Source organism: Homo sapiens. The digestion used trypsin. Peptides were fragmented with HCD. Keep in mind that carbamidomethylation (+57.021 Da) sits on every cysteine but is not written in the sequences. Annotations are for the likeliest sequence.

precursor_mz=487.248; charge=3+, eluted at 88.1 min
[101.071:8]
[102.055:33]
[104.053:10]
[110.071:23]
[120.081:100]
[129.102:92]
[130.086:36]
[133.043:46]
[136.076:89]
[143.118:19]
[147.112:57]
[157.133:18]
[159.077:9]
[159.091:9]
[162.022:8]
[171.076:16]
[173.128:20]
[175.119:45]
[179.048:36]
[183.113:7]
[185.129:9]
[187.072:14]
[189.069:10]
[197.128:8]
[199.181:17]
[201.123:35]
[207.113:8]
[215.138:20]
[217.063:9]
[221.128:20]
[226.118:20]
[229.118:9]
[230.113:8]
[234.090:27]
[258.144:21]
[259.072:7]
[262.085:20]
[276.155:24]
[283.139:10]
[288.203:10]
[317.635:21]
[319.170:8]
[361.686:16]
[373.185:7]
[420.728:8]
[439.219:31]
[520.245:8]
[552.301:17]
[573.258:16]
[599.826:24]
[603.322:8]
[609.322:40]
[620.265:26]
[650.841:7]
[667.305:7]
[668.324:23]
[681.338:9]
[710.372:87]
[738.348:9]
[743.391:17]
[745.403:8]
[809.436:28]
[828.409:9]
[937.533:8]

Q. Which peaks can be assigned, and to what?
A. Imm-E = 102.055 | Imm-F = 120.081 | y1-H2O = 129.102 | y1-NH3 = 130.086 | a1 = 133.043 | Imm-Y = 136.076 | y1 = 147.112 | int(TG) = 159.077 | int(VT-CO) = 173.128 | int(VT-H2O) = 183.113 | int(VT) = 201.123 | a2 = 234.090 | y2-H2O = 258.144 | b2 = 262.085 | y2 = 276.155 | b5-NH3(2+) = 317.635 | y3 = 439.219 | y4 = 552.301 | y10(2+) = 599.826 | y5 = 609.322 | y6 = 710.372 | y7 = 809.436 | y8 = 937.533

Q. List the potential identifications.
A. CTFNKVTGLYEK
Match probability: 0.99